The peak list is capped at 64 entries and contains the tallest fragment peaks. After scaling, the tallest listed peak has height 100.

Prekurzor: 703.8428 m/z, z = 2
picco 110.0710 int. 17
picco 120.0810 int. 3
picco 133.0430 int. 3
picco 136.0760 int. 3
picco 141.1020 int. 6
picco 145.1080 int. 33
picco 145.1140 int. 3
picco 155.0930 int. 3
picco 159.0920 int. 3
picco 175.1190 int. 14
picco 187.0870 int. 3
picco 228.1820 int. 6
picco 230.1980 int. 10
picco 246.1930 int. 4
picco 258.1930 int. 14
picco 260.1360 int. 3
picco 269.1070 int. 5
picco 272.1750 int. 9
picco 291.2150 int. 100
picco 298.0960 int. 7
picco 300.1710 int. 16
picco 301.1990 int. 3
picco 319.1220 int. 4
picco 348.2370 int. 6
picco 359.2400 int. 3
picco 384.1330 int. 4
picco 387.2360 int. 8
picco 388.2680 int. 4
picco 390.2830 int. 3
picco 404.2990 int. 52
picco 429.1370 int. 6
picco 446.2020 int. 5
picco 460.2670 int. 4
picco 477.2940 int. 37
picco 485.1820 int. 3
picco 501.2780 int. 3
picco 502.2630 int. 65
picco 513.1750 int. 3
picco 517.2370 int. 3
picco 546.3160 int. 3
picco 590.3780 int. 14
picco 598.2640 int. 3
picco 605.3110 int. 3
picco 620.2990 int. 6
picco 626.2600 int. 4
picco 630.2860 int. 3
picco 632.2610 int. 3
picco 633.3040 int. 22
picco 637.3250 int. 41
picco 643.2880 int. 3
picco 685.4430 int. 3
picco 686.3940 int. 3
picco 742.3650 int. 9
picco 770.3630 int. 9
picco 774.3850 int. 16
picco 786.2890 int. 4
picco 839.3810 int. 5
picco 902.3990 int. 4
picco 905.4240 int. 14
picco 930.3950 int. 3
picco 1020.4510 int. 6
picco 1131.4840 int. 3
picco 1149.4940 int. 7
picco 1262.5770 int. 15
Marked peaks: 291.2150 (y1+ +K(itraq4)), 477.2940 (y2+ +W), 637.3250 (y3+ +C(cam)), 774.3850 (y4+ +H), 905.4240 (y5+ +M), 1020.4510 (y6+ +D), 1149.4940 (y7+ +E), 258.1930 (b1+ +(itraq4)-L), 387.2360 (b2+ +E), 502.2630 (b3+ +D), 633.3040 (b4+ +M), 770.3630 (b5+ +H), 930.3950 (b6+ +C(cam)), 460.2670 (y2-NH3+), 620.2990 (y3-NH3+), 1131.4840 (y7-H2O+), 230.1980 (a1+), 359.2400 (a2+), 605.3110 (a4+), 742.3650 (a5+), 902.3990 (a6+), 269.1070 (int MH), 298.0960 (int HC(cam)), 384.1330 (int DMH), 429.1370 (int MHC(cam)), 513.1750 (int EDMH), 110.0710 (imm(H)), 133.0430 (imm(C(cam))), 159.0920 (imm(W)), 145.1080 (tag ion)
Proposed sequence: (itraq4)-LEDMHC(cam)WK(itraq4)
P(correct): 0.99
Modifications: an iTRAQ 4-plex tag on the N-terminus, carbamidomethylation on C6 and an iTRAQ 4-plex tag on K8 | Theoretical neutral mass: 1405.6726 Da | Precursor mass error: -1.1 ppm | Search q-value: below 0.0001 | Protein match: Tektin-4 (Tekt4, Q149S1) | Protein's organism: Mus musculus | Stretches of unproven order: none

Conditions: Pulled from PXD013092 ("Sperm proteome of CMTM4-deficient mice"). The material is from Mus musculus. Cleaved with trypsin. Measurements were performed with Q Exactive as the instrument.